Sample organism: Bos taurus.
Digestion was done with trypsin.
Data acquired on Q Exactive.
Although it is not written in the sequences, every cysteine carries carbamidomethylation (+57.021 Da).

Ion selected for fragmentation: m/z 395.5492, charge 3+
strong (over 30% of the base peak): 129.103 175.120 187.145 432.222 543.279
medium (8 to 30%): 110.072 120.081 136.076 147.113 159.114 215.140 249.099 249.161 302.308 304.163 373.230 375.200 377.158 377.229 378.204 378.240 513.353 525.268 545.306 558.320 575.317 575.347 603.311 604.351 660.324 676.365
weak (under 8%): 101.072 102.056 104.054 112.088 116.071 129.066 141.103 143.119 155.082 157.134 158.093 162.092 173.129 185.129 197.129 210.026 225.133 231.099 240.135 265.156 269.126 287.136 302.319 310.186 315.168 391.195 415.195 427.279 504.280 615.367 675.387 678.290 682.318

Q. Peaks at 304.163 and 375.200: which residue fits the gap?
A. Between the peaks lies a gap of 71.037, matching alanine (A), for which the residue mass is 71.037.

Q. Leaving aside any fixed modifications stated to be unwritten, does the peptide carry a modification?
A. No, none.

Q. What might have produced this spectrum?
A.
* KEVEGPLGAER [0.99]

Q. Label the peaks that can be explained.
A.
m/z 102.056: imm E
m/z 112.088: imm R-NH3
m/z 158.093: y1-NH3
m/z 175.120: y1
m/z 240.135: b2-H2O
m/z 287.136: y2-NH3
m/z 304.163: y2
m/z 375.200: y3
m/z 415.195: y4-NH3
m/z 432.222: y4
m/z 525.268: b5-H2O
m/z 543.279: b5
m/z 545.306: y5

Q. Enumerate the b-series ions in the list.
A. b5.

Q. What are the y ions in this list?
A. y1, y2, y3, y4 and y5.

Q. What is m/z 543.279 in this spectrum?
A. m/z 543.279 = b5; the first 5 residues (KEVEG), charge 1+.

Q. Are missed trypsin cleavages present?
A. 1, namely after K1.